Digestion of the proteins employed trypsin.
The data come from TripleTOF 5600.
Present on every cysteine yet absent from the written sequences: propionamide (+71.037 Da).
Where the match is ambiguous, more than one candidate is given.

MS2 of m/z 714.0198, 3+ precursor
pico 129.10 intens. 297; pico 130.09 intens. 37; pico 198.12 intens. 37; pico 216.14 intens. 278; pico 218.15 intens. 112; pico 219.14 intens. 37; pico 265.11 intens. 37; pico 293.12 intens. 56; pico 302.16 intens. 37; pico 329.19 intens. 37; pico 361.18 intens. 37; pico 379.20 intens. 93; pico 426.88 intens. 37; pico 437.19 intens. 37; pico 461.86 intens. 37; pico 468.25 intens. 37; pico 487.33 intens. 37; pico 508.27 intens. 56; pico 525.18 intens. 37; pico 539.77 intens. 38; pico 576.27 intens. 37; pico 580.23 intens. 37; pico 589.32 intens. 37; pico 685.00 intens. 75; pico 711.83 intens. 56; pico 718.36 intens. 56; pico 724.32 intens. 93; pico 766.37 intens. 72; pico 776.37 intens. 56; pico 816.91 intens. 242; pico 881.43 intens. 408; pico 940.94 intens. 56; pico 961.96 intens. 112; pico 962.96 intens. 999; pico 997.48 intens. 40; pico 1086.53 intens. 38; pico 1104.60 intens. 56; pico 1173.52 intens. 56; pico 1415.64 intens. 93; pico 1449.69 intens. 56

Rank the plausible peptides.
SKYETDAIQRTEELEEAK (very high, 99%)

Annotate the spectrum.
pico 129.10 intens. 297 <n/a>; pico 130.09 intens. 37 <n/a>; pico 198.12 intens. 37 <b2-H2O>; pico 216.14 intens. 278 <b2>; pico 218.15 intens. 112 <y2>; pico 219.14 intens. 37 <n/a>; pico 265.11 intens. 37 <n/a>; pico 293.12 intens. 56 <n/a>; pico 302.16 intens. 37 <n/a>; pico 329.19 intens. 37 <n/a>; pico 361.18 intens. 37 <b3-H2O>; pico 379.20 intens. 93 <b3>; pico 426.88 intens. 37 <n/a>; pico 437.19 intens. 37 <n/a>; pico 461.86 intens. 37 <n/a>; pico 468.25 intens. 37 <n/a>; pico 487.33 intens. 37 <n/a>; pico 508.27 intens. 56 <n/a>; pico 525.18 intens. 37 <n/a>; pico 539.77 intens. 38 <n/a>; pico 576.27 intens. 37 <n/a>; pico 580.23 intens. 37 <n/a>; pico 589.32 intens. 37 <y5>; pico 685.00 intens. 75 <n/a>; pico 711.83 intens. 56 <n/a>; pico 718.36 intens. 56 <y6>; pico 724.32 intens. 93 <b6>; pico 766.37 intens. 72 <y13++>; pico 776.37 intens. 56 <b13++>; pico 816.91 intens. 242 <y14++>; pico 881.43 intens. 408 <y15++>; pico 940.94 intens. 56 <n/a>; pico 961.96 intens. 112 <b16++>; pico 962.96 intens. 999 <y16++>; pico 997.48 intens. 40 <b17++>; pico 1086.53 intens. 38 <y9-H2O>; pico 1104.60 intens. 56 <n/a>; pico 1173.52 intens. 56 <n/a>; pico 1415.64 intens. 93 <n/a>; pico 1449.69 intens. 56 <n/a>

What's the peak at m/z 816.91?
You are looking at y14++ at m/z 816.91, which corresponds to the last 14 residues (TDAIQRTEELEEAK), charge 2+.

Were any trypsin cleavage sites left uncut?
2 found, after K2 and R10.

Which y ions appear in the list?
y2, y5, y6, y13, y14, y15 and y16.